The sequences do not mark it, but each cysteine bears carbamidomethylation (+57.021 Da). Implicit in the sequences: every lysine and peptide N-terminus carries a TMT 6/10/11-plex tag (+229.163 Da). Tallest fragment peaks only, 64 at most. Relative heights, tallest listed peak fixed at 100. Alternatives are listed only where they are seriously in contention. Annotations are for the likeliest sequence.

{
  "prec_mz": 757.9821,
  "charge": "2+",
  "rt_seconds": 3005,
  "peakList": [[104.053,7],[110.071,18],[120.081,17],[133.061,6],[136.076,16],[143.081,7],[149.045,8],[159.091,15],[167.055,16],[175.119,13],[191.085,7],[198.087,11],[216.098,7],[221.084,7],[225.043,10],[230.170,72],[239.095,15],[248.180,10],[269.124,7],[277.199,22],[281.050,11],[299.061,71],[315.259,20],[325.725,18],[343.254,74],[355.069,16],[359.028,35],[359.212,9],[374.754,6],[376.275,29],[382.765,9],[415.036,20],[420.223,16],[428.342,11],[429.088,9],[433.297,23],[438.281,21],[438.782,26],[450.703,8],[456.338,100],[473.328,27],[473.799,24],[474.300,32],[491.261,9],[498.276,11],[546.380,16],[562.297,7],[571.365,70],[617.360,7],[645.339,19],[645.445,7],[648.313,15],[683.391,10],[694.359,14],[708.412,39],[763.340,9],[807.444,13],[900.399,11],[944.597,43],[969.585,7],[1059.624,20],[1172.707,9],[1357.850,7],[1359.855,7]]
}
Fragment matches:
ion	m/z
b2	456.34
b1	343.25
cleaved tag	230.17
b3	571.37
y7	944.60
y1	376.28
y2	433.30
a1	315.26
y8	1059.62
y3	546.38
a2	428.34
y9	1172.71
b7	969.59
y4	645.45
Proposed sequence: LIN[+0.9840]GELVLGK (prob. 99%)
Modifications: deamidation on N3
Elemental formula: C64[13C]8H125N13[15N]2O19
Theoretical neutral mass: 1513.9485 Da
Explained intensity: 40%
Cleavages seen: 7 of 9
Stretches of unproven order: G4-L6

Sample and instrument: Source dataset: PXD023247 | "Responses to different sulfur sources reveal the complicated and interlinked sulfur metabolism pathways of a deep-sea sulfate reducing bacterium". organism=Oceanidesulfovibrio marinus. Recorded for this sample: run type: fraction series; strain: CS1; material: cells. The proteins were cleaved with trypsin. Note that the data were acquired on Q Exactive Plus with HCD fragmentation.